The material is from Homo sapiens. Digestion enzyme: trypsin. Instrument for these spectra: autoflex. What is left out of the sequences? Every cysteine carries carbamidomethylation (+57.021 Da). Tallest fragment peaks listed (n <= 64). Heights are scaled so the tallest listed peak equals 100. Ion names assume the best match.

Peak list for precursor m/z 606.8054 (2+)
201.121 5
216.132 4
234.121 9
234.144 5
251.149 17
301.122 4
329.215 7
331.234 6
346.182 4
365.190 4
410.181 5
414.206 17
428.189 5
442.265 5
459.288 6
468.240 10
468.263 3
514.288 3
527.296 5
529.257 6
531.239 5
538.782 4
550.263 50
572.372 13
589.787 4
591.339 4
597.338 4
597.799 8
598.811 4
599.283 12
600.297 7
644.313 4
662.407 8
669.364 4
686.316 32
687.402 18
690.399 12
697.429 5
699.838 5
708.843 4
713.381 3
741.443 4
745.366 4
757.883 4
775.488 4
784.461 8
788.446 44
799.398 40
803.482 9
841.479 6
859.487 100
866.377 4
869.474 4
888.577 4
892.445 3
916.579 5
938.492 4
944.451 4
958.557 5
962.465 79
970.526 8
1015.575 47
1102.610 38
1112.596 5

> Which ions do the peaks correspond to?
y2 (234.144), y4 (468.240), y5 (599.283), y6 (686.316), y7 (799.398), y8 (962.465), y9(2+) (550.263), b2 (251.149), b4 (527.296), b6 (745.366), y2-H2O (216.132), y8-H2O (944.451), parent-H2O(2+) (597.799)

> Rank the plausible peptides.
LHYLSMFSSK
P(correct): 0.99

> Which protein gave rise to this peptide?
Coronin-1A (CORO1A, P31146), residues 304 to 313.